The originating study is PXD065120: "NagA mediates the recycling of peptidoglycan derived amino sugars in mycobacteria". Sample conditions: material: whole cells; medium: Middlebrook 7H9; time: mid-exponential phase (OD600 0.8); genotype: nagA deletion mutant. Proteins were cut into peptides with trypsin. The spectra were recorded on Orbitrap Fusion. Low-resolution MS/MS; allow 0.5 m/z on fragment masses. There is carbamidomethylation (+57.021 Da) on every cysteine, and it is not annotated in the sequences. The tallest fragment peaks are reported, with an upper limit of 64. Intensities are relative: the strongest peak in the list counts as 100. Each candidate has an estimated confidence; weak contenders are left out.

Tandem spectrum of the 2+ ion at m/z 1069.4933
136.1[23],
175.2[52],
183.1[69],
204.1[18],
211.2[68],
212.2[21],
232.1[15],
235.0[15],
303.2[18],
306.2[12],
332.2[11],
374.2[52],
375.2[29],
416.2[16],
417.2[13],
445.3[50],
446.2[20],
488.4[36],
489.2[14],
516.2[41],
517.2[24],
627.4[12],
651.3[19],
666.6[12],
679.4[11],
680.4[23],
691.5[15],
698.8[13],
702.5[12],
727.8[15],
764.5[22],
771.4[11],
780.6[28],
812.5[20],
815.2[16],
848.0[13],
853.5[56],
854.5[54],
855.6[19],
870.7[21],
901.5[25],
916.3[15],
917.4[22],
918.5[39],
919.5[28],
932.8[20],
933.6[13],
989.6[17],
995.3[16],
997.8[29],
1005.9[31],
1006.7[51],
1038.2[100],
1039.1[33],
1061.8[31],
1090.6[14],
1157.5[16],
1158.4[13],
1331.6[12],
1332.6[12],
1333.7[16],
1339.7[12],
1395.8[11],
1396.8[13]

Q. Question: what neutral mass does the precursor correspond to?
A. The value is 2136.972 Da, the product of (m/z − 1.00728) and 2.

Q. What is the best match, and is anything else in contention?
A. PLYAAYGSNM[Oxidation]HPEQM[Oxidation]LQR
P(correct): 99%

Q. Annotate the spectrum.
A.
- 136.1: immonium Y
- 175.2: y1
- 183.1: a2
- 211.2: b2
- 303.2: y2
- 374.2: b3
- 416.2: y3
- 445.3: b4
- 446.2: b4+i
- 488.4: a5
- 516.2: b5
- 679.4: b6
- 691.5: y5
- 917.4: y7
- 918.5: b16²⁺

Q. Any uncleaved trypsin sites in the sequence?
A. There are none.

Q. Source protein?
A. Gamma-glutamylcyclotransferase (MSMEG_1734, A0QT68), residues 2 to 19.